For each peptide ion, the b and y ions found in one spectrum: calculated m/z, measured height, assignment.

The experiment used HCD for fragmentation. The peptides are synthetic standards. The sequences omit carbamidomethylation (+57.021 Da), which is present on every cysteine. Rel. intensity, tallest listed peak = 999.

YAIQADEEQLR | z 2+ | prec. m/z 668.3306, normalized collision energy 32
```
175.119 | 156 <y1>
235.108 | 584 <b2>
288.203 | 58 <y2>
348.192 | 88 <b3>
416.262 | 90 <y3>
476.250 | 27 <b4>
494.738 | 35 <y8^2>
545.304 | 129 <y4>
547.287 | 19 <b5>
551.280 | 22 <y9^2>
674.347 | 240 <y5>
789.374 | 434 <y6>
860.411 | 999 <y7>
988.469 | 715 <y8>
1101.553 | 238 <y9>
1172.591 | 78 <y10>
```

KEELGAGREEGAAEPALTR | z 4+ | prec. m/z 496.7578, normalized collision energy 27
```
175.119 | 81 <y1>
258.145 | 20 <b2>
276.167 | 85 <y2>
279.174 | 979 <y5^2>
387.187 | 25 <b3>
389.251 | 243 <y3>
460.288 | 265 <y4>
550.273 | 21 <b10^2>
557.341 | 999 <y5>
578.783 | 168 <b11^2>
614.302 | 706 <b12^2>
619.310 | 16 <y18^3>
628.330 | 34 <b6>
649.820 | 875 <b13^2>
686.383 | 41 <y6>
714.342 | 717 <b14^2>
798.387 | 24 <b16^2>
```

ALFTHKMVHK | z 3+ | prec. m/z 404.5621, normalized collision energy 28
```
147.113 | 999 <y1>
185.128 | 195 <b2>
284.172 | 97 <y2>
390.221 | 367 <y6^2>
440.745 | 175 <y7^2>
514.279 | 960 <y8^2>
514.281 | 960 <y4>
570.303 | 109 <b5>
570.821 | 132 <y9^2>
642.376 | 109 <y5>
779.435 | 155 <y6>
```

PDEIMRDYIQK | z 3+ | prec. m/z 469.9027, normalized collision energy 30
```
147.113 | 279 <y1>
213.087 | 188 <b2>
275.171 | 105 <y2>
342.130 | 111 <b3>
371.681 | 22 <b6^2>
388.255 | 30 <y3>
411.727 | 5 <y6^2>
429.195 | 284 <b7^2>
455.214 | 36 <b4>
477.247 | 60 <y7^2>
510.726 | 215 <b8^2>
533.789 | 121 <y8^2>
551.319 | 46 <y4>
567.268 | 43 <b9^2>
586.254 | 4 <b5>
598.311 | 286 <y9^2>
631.298 | 22 <b10^2>
655.824 | 999 <y10^2>
666.346 | 19 <y5>
742.355 | 12 <b6>
822.447 | 12 <y6>
857.382 | 87 <b7>
953.487 | 39 <y7>
1020.445 | 247 <b8>
1066.571 | 20 <y8>
1133.530 | 87 <b9>
```

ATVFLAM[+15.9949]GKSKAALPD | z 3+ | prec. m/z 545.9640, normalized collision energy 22
```
134.045 | 7 <y1>
173.092 | 244 <b2>
231.098 | 276 <y2>
272.160 | 31 <b3>
344.182 | 15 <y3>
419.229 | 30 <b4>
443.753 | 8 <y9^2>
517.271 | 27 <y10^2>
532.313 | 22 <b5>
552.790 | 161 <y11^2>
603.350 | 6 <b6>
609.332 | 319 <y12^2>
646.855 | 6 <b13^2>
682.866 | 999 <y13^2>
701.383 | 12 <y7>
703.397 | 101 <b14^2>
732.400 | 711 <y14^2>
750.385 | 4 <b7>
782.924 | 43 <y15^2>
886.499 | 3 <y9>
1033.535 | 3 <y10>
```

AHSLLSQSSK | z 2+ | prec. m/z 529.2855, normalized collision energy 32
```
147.113 | 69 <y1>
209.103 | 999 <b2>
234.145 | 72 <y2>
296.135 | 187 <b3>
321.177 | 108 <y3>
493.767 | 324 <y9^2>
536.267 | 177 <y5>
649.352 | 176 <y6>
762.436 | 220 <y7>
849.468 | 924 <y8>
```

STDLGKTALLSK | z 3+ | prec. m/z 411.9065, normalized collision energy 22
```
147.113 | 27 <y1>
174.118 | 5 <y3^2>
189.087 | 167 <b2>
230.660 | 12 <y4^2>
234.145 | 58 <y2>
301.661 | 4 <b6^2>
304.114 | 46 <b3>
316.703 | 8 <y6^2>
347.229 | 53 <y3>
380.750 | 7 <y7^2>
387.703 | 4 <b8^2>
409.261 | 140 <y8^2>
417.198 | 27 <b4>
460.313 | 61 <y4>
465.803 | 202 <y9^2>
474.219 | 5 <b5>
523.316 | 999 <y10^2>
531.350 | 43 <y5>
573.840 | 241 <y11^2>
602.314 | 5 <b6>
632.398 | 69 <y6>
703.362 | 6 <b7>
760.493 | 6 <y7>
774.399 | 15 <b8>
817.514 | 45 <y8>
```

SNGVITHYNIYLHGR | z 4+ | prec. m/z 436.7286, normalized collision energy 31
```
175.119 | 361 <y1>
185.103 | 177 <y3^2>
202.082 | 264 <b2>
232.140 | 351 <y2>
241.645 | 89 <y4^2>
323.177 | 101 <y5^2>
369.199 | 877 <y3>
391.537 | 446 <y9^3>
425.219 | 408 <y10^3>
436.717 | 57 <b8^2>
462.914 | 310 <y11^3>
482.283 | 999 <y4>
518.272 | 293 <y8^2>
586.802 | 540 <y9^2>
637.325 | 353 <y10^2>
645.347 | 745 <y5>
693.867 | 320 <y11^2>
758.431 | 233 <y6>
872.474 | 300 <y7>
1035.537 | 429 <y8>
```

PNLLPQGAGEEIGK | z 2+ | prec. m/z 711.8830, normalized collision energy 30
```
147.113 | 60 <y1>
204.134 | 53 <y2>
212.103 | 343 <b2>
317.218 | 29 <y3>
325.187 | 843 <b3>
438.271 | 183 <b4>
446.261 | 13 <y4>
493.251 | 71 <y10^2>
535.324 | 12 <b5>
549.793 | 18 <y11^2>
632.325 | 46 <y6>
703.362 | 47 <y7>
760.384 | 103 <y8>
888.442 | 25 <y9>
985.495 | 999 <y10>
1098.579 | 94 <y11>
1106.548 | 13 <b11>
1211.663 | 29 <y12>
1219.632 | 15 <b12>
```

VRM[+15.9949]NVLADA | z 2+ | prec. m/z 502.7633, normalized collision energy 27
```
205.082 | 894 <y2>
256.177 | 18 <b2>
259.131 | 9 <b4^2>
276.119 | 237 <y3>
308.665 | 470 <b5^2>
365.207 | 214 <b6^2>
389.203 | 81 <y4>
400.726 | 105 <b7^2>
403.212 | 8 <b3>
458.239 | 157 <b8^2>
517.255 | 127 <b4>
616.324 | 946 <b5>
729.408 | 909 <b6>
800.445 | 999 <b7>
915.472 | 165 <b8>
```

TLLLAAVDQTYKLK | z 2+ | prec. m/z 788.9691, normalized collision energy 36
```
147.113 | 59 <y1>
215.139 | 999 <b2>
260.197 | 72 <y2>
328.223 | 470 <b3>
388.292 | 118 <y3>
441.307 | 43 <b4>
512.344 | 27 <b5>
533.301 | 22 <y9^2>
551.355 | 112 <y4>
568.819 | 41 <y10^2>
583.381 | 22 <b6>
625.361 | 25 <y11^2>
652.403 | 78 <y5>
681.903 | 10 <y12^2>
780.461 | 118 <y6>
895.488 | 205 <y7>
994.557 | 165 <y8>
1065.594 | 271 <y9>
1136.631 | 380 <y10>
1249.715 | 174 <y11>
1362.799 | 52 <y12>
```

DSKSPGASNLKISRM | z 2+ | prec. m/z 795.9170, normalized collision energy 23
```
331.161 | 233 <b3>
393.191 | 111 <y3>
418.193 | 609 <b4>
506.276 | 90 <y4>
587.324 | 243 <y11^2>
630.840 | 504 <y12^2>
634.370 | 47 <y5>
643.305 | 30 <b7>
694.888 | 210 <y13^2>
721.392 | 186 <b14^2>
738.404 | 999 <y14^2>
747.455 | 28 <y6>
861.497 | 40 <y7>
948.530 | 93 <y8>
957.464 | 35 <b10>
1076.588 | 47 <y10>
1085.559 | 30 <b11>
1173.641 | 850 <y11>
1198.643 | 31 <b12>
1260.673 | 238 <y12>
```